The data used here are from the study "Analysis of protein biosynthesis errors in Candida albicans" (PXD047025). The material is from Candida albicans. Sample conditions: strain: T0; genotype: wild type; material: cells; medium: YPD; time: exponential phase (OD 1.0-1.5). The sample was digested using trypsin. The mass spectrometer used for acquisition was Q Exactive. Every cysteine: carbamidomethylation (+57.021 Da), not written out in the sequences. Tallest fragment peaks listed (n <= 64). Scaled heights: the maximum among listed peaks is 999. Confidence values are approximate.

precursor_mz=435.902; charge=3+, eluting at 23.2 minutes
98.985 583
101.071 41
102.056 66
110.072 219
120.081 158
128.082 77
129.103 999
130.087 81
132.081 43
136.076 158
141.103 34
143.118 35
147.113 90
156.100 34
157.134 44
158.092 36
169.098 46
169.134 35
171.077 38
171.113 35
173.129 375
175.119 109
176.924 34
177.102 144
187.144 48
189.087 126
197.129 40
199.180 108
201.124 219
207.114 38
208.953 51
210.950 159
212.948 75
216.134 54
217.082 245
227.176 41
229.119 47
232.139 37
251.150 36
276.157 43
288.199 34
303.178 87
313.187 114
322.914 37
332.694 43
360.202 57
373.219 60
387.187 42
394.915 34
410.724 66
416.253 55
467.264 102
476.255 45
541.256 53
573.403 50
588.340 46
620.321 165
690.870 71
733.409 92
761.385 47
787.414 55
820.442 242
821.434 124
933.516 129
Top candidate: GVSELSISKEEK
Probability correct: 99%
Mods: none
Molecular formula: C55H96N14O22
Calculated monoisotopic mass: 1304.6824 Da
Backbone bonds with an ion: 6 of 11
Source protein: Translation machinery-associated protein 22 (CAALFM_C400770CA, Q59SK8)
Protein's organism: Candida albicans
Observed mass: 1304.684 Da
Matched peaks:
98.985 583 ?
101.071 41 ?
102.056 66 immonium E
110.072 219 ?
120.081 158 ?
128.082 77 ?
129.103 999 a2
130.087 81 y1-NH3
132.081 43 ?
136.076 158 ?
141.103 34 ?
143.118 35 ?
147.113 90 y1
156.100 34 ?
157.134 44 ?
158.092 36 ?
169.098 46 ?
169.134 35 ?
171.077 38 ?
171.113 35 ?
173.129 375 ?
175.119 109 ?
176.924 34 ?
177.102 144 ?
187.144 48 ?
189.087 126 ?
197.129 40 ?
199.180 108 ?
201.124 219 ?
207.114 38 ?
208.953 51 ?
210.950 159 ?
212.948 75 ?
216.134 54 a3
217.082 245 ?
227.176 41 ?
229.119 47 ?
232.139 37 ?
251.150 36 ?
276.157 43 y2
288.199 34 ?
303.178 87 ?
313.187 114 ?
322.914 37 ?
332.694 43 ?
360.202 57 ?
373.219 60 ?
387.187 42 y3-H2O
394.915 34 ?
410.724 66 y7++
416.253 55 SISK internal
467.264 102 y8++
476.255 45 ?
541.256 53 ?
573.403 50 ?
588.340 46 ?
620.321 165 y5
690.870 71 ?
733.409 92 y6
761.385 47 ?
787.414 55 ?
820.442 242 y7
821.434 124 ?
933.516 129 y8